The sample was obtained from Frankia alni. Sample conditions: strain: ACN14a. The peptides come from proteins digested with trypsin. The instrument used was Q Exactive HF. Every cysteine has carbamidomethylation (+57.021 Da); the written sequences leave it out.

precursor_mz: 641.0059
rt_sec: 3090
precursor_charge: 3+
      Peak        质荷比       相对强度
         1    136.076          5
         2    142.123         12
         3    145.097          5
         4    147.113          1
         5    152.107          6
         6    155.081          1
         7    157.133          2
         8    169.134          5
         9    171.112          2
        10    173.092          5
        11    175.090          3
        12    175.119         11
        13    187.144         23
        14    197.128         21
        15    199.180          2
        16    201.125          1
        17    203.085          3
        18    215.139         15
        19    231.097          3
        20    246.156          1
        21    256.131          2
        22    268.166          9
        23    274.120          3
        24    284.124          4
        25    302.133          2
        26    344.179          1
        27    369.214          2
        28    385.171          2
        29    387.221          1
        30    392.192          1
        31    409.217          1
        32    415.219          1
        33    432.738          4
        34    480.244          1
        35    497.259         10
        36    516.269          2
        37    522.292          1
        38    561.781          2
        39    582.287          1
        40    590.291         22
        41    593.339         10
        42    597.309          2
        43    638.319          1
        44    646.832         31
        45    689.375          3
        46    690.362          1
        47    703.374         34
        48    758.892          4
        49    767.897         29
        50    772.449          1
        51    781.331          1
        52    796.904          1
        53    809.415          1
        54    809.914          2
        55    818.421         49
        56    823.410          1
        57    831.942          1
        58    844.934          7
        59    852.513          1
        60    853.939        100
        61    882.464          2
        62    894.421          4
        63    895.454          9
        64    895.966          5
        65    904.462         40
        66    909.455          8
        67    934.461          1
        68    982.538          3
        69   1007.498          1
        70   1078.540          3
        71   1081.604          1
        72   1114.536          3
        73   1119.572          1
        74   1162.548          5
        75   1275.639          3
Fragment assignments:
175.12,y(1) +R
246.16,y(2) +A
409.22,y(3) +Y
593.34,y(5) +AI
432.74,y(7)^2 +RD
497.26,y(8)^2 +E
561.78,y(9)^2 +E
590.29,y(10)^2 +G
646.83,y(11)^2 +L
703.37,y(12)^2 +I
767.90,y(13)^2 +E
818.42,y(14)^2 +T
853.94,y(15)^2 +A
904.46,y(16)^2 +T
215.14,b(2) +LT
387.22,b(4) +AT
516.27,b(5) +E
392.19,y(3)-17
690.36,y(6)-18
1162.55,y(10)-17
1275.64,y(11)-17
638.32,y(11)-17^2
758.89,y(13)-18^2
809.42,y(14)-18^2
809.91,y(14)-17^2
844.93,y(15)-18^2
895.45,y(16)-18^2
197.13,b(2)-18
268.17,b(3)-18
369.21,b(4)-18
187.14,a(2)
145.10,int. TA-28
155.08,int. TA-18
171.11,int. LG
173.09,int. TA
231.10,int. TE
284.12,int. ATE-18
302.13,int. ATE
344.18,int. TEI
415.22,int. ATEI
136.08,imm. Y
First choice: LTATEILGEERDAIYAR, confident
Chemical formula: C83H137N23O29
Monoisotopic mass: 1919.9953 Da
Explained intensity: 84%
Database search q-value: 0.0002
Protein's organism: Frankia alni
Neutral mass: 1919.996 Da
Residues the ladder does not order: R11-D12, A13-I14